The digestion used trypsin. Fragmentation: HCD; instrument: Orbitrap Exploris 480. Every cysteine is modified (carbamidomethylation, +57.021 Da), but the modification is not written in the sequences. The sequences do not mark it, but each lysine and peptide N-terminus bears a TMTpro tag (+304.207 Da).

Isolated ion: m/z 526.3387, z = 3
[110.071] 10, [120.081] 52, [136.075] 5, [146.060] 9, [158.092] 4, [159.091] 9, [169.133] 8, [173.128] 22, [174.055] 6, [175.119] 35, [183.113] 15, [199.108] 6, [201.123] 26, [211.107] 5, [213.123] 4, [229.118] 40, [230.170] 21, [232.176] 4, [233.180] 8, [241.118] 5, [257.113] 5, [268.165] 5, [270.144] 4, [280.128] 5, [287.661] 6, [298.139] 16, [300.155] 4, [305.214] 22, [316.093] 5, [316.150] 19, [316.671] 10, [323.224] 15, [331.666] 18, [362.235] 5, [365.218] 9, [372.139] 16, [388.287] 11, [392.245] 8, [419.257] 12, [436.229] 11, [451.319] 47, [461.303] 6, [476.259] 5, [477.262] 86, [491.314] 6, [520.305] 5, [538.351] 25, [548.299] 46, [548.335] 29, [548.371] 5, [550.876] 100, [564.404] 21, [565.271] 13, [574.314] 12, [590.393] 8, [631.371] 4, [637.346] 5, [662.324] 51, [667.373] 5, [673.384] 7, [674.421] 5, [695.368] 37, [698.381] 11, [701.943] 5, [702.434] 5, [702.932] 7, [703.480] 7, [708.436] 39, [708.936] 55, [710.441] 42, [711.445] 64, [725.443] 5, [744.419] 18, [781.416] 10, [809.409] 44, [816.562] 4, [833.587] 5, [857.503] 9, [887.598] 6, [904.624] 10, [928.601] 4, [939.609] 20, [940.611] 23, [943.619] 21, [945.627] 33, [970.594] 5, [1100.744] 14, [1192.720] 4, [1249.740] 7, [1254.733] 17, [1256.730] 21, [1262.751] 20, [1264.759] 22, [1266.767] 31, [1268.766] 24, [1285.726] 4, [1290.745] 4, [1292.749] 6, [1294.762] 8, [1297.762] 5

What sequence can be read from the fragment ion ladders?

With m/z 526.3387 and charge 3+, the precursor has a neutral mass of 1575.994 Da.

For the y series, read from the C-terminus and start from water plus a proton (19.018):
y1 175.119: +156.101 = R
y? 833.587: +658.468 = an unassigned stretch
y? 904.624: +71.037 = A
y? 1100.744: +196.120 = a gap that may be P + V (this step gives no order)
The last y ion falls 476.26 short of MH+, which corresponds to a gap that may be D + G, after taking off the terminal +304.21 (this step gives no order)

We read the b series from the N-terminus, starting from a proton (1.007):
b1 362.235: +361.228 = G with the terminal +304.21
b2 477.262: +115.027 = D
b3 574.314: +97.052 = P
b4 673.384: +99.070 = V
b5 744.419: +71.035 = A
b6 857.503: +113.084 = L/I
b7 970.594: +113.091 = L/I
From the last b ion to the whole peptide (MH+, less water): 588.40 = a gap that may be K(+304.21) + R (this step gives no order)

Between the cleavages of b 970.594 and y 175.119, by the precursor mass: 432.30 = K(+304.21)

The spectrum is assigned to GDPVAILKR, calculated mass 1575.996 Da. The mass differences alone cannot distinguish L from I.

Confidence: 99%
Ion assignments: 175.12 [y1]; 833.59 [y4]; 904.62 [y5]; 1100.74 [y7]; 550.88 [y7(2+)]; 362.24 [b1]; 477.26 [b2]; 574.31 [b3]; 673.38 [b4]; 744.42 [b5]; 857.50 [b6]; 970.59 [b7]; 701.94 [b8(2+)]; 158.09 [y1-NH3]; 590.39 [y2-NH3]; 703.48 [y3-NH3]; 816.56 [y4-NH3]; 887.60 [y5-NH3]; 268.17 [int. PVA]; 305.21 [whole tag]